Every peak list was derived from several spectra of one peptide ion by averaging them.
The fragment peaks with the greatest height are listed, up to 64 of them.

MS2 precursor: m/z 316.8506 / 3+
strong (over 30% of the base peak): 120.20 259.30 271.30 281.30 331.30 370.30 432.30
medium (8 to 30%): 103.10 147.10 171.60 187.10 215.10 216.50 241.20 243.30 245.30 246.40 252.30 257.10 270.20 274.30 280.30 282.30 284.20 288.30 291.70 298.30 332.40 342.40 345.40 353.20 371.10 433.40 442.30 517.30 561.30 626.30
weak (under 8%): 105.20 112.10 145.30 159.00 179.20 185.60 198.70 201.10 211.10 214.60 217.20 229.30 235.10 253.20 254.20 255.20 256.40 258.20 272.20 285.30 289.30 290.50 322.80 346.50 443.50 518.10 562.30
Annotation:
288.30 → y2 +IR
345.40 → y3 +G
432.30 → y4 +S
271.30 → b2 +RN
370.30 → b3 +V
517.30 → b4 +F
259.30 → b4^2
331.30 → b6^2 +SG
254.20 → b2-17
243.30 → a2
342.40 → a3
120.20 → Imm-F
371.10 → b3+i
433.40 → y4+i
Best hit: RNVFSGIR (0.98)
Molecular formula: C41H69N15O11
Bond coverage: 5 of 7
From protein: Methionine--tRNA ligase (metG, P00959)
Residues the ladder does not order: R1-N2, I7-R8

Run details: Species sampled: Escherichia coli. Spectra were acquired by CID fragmentation. Low-resolution MS/MS; allow 0.5 m/z on fragment masses.